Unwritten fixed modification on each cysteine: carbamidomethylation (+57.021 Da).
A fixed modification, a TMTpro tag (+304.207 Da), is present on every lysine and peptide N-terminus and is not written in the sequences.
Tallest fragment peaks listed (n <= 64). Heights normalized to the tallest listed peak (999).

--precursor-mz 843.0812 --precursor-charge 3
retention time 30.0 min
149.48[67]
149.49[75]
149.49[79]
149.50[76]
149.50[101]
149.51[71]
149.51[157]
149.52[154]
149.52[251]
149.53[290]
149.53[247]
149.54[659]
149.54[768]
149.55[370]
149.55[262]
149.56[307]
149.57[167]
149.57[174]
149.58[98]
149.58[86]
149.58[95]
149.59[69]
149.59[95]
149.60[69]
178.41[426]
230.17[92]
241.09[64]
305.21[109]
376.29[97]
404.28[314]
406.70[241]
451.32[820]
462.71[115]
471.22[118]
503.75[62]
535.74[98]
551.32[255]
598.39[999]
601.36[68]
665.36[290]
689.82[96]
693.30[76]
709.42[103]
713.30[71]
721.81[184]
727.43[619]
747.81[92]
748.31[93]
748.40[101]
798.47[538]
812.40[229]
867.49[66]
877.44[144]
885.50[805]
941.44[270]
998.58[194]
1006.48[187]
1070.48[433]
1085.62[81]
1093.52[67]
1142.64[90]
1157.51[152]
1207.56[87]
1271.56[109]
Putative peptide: VM[Oxidation]NM[Oxidation]EESNNGSLSAEFK (near certain)
Mods: oxidation on M2 and oxidation on M4
Error: -0.4 ppm
Share of listed intensity explained: 52%
Bonds covered: 16 of 16
Species: Homo sapiens
Precursor neutral mass: 2526.222 Da
Identified fragments: 598.39: y2, 451.32: y1, 885.50: y5, 727.43: y3, 798.47: y4, 1070.48: b6, 404.28: b1, 665.36: b3, 941.44: b5, 551.32: b2, 812.40: b4, 998.58: y6, 1006.48: b6-CH4SO, 1157.51: b7, 877.44: b5-CH4SO, 305.21: tag ion, 1271.56: b8, 709.42: y3-H2O, 748.40: b4-CH4SO, 376.29: a1, 1142.64: y8, 1207.56: b8-CH4SO, 1085.62: y7, 601.36: b3-CH4SO, 1093.52: b7-CH4SO, 867.49: y5-H2O

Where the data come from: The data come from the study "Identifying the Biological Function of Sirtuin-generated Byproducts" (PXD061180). Organism of origin: Homo sapiens. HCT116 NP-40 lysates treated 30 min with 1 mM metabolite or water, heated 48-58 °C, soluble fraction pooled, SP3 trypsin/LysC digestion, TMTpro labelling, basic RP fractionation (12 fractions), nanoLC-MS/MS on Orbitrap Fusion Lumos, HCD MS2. Recorded for this sample: strain: HCT116; material: cell lysate; extract: soluble fraction after 48-58 °C heat gradient; multiplexed treatments: water control, O-acetyl-ADP-ribose, ADP-ribose, nicotinamide, NAD, AMP (1 mM each). The enzyme used for digestion was trypsin. Note that the data were acquired on Orbitrap Fusion Lumos with HCD fragmentation.